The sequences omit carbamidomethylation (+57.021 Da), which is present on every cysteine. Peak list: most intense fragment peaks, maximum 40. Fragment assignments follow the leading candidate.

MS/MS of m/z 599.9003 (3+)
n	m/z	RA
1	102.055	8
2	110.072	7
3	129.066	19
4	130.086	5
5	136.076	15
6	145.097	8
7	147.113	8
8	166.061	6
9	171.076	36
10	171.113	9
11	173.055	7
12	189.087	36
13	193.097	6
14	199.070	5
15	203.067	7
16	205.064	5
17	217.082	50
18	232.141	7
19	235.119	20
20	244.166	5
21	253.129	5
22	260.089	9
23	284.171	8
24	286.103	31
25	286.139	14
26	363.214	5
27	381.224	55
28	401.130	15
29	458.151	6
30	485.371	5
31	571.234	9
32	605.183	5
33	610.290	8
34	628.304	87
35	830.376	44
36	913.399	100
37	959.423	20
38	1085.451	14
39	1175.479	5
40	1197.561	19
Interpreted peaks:
y1	147.113
y2	284.171
y3	381.224
y5	610.290
y7	830.376
y8	959.423
y10	1175.479
b2	217.082
y1-NH3	130.086
y3-H2O	363.214
b2-H2O	199.070
b3-H2O	286.103
b4-H2O	401.130
b5-H2O	458.151
b6-H2O	605.183
a2	189.087
int. DG	173.055
int. DS	203.067
int. GM[Oxidation]	205.064
int. PH	235.119
int. SDG	260.089
imm. E	102.055
imm. H	110.072
imm. Y	136.076
Leading candidate: TDSDGM[Oxidation]DTEGYNDPHK
P(correct): 99%
Alternative assignments: none in contention
Calculated mass: 1796.6795 Da
Bonds covered: 8 of 15
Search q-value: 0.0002
Organism: Danio rerio

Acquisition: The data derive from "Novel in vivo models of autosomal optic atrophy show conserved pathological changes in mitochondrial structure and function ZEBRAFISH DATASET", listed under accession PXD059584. The sample was taken from Danio rerio. Conditions of this sample: material: larval heads. The protein sample was treated with trypsin for digestion. The peptides were measured on Q Exactive. Where isotope peaks gave a fragment's charge, it was converted to its singly charged m/z.